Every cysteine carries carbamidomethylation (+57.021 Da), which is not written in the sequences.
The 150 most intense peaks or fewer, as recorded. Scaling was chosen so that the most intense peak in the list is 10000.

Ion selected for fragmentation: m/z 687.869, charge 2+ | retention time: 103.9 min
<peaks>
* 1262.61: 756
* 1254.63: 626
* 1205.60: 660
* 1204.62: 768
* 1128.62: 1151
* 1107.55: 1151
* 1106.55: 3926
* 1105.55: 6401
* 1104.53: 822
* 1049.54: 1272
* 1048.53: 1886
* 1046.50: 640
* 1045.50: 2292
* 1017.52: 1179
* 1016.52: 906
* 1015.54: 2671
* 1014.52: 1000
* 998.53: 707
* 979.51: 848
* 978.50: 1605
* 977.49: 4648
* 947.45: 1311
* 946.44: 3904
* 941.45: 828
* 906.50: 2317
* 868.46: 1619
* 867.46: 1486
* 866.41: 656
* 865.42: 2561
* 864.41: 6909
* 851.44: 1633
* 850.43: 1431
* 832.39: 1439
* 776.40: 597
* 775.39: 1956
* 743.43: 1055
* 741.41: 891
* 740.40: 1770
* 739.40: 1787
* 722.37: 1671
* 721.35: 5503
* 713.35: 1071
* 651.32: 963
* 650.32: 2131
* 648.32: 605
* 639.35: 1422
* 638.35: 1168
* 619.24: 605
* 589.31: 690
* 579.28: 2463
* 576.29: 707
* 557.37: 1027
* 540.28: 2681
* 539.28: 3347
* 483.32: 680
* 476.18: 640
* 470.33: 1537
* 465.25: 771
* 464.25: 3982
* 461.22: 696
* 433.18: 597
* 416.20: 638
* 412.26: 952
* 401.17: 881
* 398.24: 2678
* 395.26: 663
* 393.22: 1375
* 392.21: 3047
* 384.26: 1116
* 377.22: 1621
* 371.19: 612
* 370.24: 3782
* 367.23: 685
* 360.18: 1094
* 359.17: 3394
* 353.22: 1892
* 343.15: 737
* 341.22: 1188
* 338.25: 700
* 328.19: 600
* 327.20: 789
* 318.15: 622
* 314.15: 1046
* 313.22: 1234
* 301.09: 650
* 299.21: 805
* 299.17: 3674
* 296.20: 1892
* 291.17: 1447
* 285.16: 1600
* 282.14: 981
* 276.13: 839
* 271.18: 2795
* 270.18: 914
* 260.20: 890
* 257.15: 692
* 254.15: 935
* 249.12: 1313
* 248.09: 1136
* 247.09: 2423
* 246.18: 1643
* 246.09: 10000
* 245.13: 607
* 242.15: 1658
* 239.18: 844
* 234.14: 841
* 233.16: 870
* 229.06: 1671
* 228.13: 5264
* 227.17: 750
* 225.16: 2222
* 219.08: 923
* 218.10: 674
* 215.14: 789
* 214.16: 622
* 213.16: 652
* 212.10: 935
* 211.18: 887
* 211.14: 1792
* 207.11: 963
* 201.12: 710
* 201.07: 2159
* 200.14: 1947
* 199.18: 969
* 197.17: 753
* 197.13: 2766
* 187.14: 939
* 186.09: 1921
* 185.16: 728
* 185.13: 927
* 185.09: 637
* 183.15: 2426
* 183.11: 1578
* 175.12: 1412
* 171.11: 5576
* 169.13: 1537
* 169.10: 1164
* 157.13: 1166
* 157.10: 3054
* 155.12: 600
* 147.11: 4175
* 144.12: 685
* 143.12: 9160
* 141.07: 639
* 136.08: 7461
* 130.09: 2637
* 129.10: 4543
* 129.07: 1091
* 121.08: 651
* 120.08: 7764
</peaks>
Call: GLVGAIE[Methyl]AADSMVK 90%
Mods: methylation on E7 | Monoisotopic mass: 1373.7225 Da | Explained intensity: 36% | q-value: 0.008 | Measured neutral mass: 1373.723 Da | Order not fixed by the main ion series: G1-L2
Peak identities:
- 143.12: a2
- 864.41: y8
- 1105.55: y11
- 171.11: b2
- 721.35: y7
- 228.13: VGA internal
- 977.49: y9
- 129.10: y1-H2O
- 147.11: y1
- 464.25: y4
- 1106.55: y11 isotope
- 370.24: a5
- 398.24: b5
- 130.09: y1-NH3
- 865.42: y8 isotope
- 579.28: y5
- 650.32: y6
- 1048.53: y10
- 242.15: GAI internal
- 246.18: y2
- 377.22: y3
- 978.50: y9 isotope
- 1049.54: y10 isotope
- 341.22: LVGA internal
- 1107.55: y11 2nd isotope
- 651.32: y6 isotope
- 270.18: b3
- 401.17: E[Methyl]AAD internal
- 299.21: a4
- 327.20: b4
- 465.25: y4 isotope
- 1204.62: y12
- 144.12: a2 isotope
- 866.41: y8 2nd isotope
- 318.15: SMV internal
- 328.19: AIE[Methyl] internal

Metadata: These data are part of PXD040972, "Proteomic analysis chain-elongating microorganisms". Enzymatic digestion was performed using trypsin. Instrument = Q Exactive; fragmentation = HCD.